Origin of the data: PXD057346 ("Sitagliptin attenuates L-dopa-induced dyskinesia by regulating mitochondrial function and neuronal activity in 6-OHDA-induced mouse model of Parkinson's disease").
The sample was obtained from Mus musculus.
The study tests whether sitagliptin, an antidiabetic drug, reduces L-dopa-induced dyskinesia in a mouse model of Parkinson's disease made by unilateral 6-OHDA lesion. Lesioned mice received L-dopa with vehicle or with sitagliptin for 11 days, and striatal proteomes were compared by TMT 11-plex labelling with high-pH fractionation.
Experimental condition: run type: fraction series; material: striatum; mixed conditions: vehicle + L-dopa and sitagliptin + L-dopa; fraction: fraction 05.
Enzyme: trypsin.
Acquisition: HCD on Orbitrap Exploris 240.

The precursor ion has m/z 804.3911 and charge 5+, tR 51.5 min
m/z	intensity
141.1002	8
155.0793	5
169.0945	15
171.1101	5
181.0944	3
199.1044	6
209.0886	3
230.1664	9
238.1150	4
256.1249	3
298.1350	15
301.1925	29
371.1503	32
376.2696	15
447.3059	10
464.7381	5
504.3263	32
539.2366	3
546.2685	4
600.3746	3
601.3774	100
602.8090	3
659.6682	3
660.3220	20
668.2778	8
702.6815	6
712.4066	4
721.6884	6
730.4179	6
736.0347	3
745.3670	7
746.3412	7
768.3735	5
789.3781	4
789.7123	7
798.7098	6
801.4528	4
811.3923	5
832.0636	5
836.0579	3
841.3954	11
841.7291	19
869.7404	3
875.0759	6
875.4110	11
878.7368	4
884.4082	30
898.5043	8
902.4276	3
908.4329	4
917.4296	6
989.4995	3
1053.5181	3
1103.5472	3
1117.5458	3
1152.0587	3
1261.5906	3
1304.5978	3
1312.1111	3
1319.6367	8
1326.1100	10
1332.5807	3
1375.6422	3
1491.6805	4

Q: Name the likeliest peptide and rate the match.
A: [+229.1629]-ERFHEYLDGDK[+229.1629]QEGAC[+57.0215]QEVPTGDPAEPGAK[+229.1629]
Certainty: high

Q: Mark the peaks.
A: {"y1 +K[+229.1629]": 376.2696, "y2 +A": 447.3059, "y3 +G": 504.3263, "y4 +P": 601.3774, "y4²⁺": 301.1925, "y5 +E": 730.4179, "y6 +A": 801.4528, "y7 +P": 898.5043, "b5²⁺": 464.7381, "b6²⁺ +Y": 546.2685, "b7²⁺ +L": 602.8090, "b8 +D": 1319.6367, "b8²⁺": 660.3220, "b10 +GD": 1491.6805, "b10²⁺": 746.3412, "b12³⁺ +K[+229.1629]Q": 659.6682, "b13²⁺ +E": 1053.5181, "b13³⁺": 702.6815, "b14³⁺ +G": 721.6884, "b15²⁺ +A": 1117.5458, "b15³⁺": 745.3670, "b16³⁺ +C[+57.0215]": 798.7098, "b17²⁺ +Q": 1261.5906, "b17³⁺": 841.3954, "b18²⁺ +E": 1326.1100, "b18³⁺": 884.4082, "b19²⁺ +V": 1375.6422, "b19³⁺": 917.4296, "y5-H2O": 712.4066, "internal PA-CO": 141.1002, "internal PG": 155.0793, "internal PA": 169.0945, "internal PT-CO": 171.1101, "internal PT-H2O": 181.0944, "internal PT": 199.1044, "internal PTG-H2O": 238.1150, "internal PTG": 256.1249, "internal PAE": 298.1350, "internal PTGD": 371.1503, "internal PTGDPA": 539.2366, "cleaved tag": 230.1664, "b17³⁺ M+1": 841.7291}

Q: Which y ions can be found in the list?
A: y1, y2, y3, y4, y5, y6 and y7.

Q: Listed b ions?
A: b5, b6, b7, b8, b10, b12, b13, b14, b15, b16, b17, b18 and b19.

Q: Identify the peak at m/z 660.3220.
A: m/z 660.3220, ion b8²⁺, the first 8 residues (ERFHEYLD), charge 2+.